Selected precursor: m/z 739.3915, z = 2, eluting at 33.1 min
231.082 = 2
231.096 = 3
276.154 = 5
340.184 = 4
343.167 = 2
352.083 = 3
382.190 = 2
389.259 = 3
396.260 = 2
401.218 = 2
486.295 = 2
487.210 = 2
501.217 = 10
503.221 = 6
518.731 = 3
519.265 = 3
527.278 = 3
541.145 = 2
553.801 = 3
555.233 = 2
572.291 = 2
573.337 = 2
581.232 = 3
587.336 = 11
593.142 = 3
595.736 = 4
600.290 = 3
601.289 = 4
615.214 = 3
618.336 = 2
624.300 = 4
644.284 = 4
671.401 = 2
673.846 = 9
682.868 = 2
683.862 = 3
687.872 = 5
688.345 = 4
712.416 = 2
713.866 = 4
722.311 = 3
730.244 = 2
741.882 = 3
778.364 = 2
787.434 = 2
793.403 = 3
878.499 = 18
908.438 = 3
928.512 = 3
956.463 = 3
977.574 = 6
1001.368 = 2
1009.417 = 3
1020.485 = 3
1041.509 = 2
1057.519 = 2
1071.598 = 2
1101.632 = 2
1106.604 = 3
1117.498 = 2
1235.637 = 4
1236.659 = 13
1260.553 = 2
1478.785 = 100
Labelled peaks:
878.499 → y(7)
587.336 → y(5)
501.217 → b(4)
673.846 → y(11)-H2O(2+)
977.574 → y(8)
276.154 → y(2)
1235.637 → y(10)
340.184 → int. PIE
600.290 → b(5)
553.801 → y(9)(2+)
1106.604 → y(9)
486.295 → y(4)
572.291 → a(5)
618.336 → y(10)(2+)
Candidate: IEEEVYKTPIEK
Confidence: 0.99
Lower-ranked matches: -
PTMs: none | Intensity explained: 25% | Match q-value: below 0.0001 | Measured neutral mass: 1476.768 Da

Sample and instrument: Species of origin: Flavobacterium johnsoniae. Recorded for this sample: medium: CYE medium. The proteins were cleaved with trypsin. Spectra from timsTOF Pro.